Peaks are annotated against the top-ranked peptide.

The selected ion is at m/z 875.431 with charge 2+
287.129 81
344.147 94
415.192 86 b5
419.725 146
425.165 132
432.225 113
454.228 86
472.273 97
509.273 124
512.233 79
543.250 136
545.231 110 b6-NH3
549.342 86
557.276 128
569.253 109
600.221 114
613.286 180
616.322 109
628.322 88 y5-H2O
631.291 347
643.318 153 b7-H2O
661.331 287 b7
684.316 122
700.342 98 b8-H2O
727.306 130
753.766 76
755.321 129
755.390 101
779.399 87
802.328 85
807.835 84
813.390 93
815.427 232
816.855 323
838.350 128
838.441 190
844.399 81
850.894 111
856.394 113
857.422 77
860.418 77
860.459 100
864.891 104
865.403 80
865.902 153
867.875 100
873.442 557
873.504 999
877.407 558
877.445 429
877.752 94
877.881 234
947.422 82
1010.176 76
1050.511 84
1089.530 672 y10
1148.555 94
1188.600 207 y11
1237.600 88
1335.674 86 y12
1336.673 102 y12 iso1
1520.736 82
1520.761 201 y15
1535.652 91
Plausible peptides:
1. TQGGAFVGTDGLQFSHK | 0.90
Modified residues: none; Matched intensity: 20%; Bonds covered: 4 of 16; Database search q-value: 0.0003; Measured neutral mass: 1748.847 Da

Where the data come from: The sample originates from Arabidopsis thaliana. Recorded for this sample: extract: IgG bead affinity purification, in-gel tryptic digest. Proteins were cut into peptides with trypsin. For these measurements the instrument was maXis.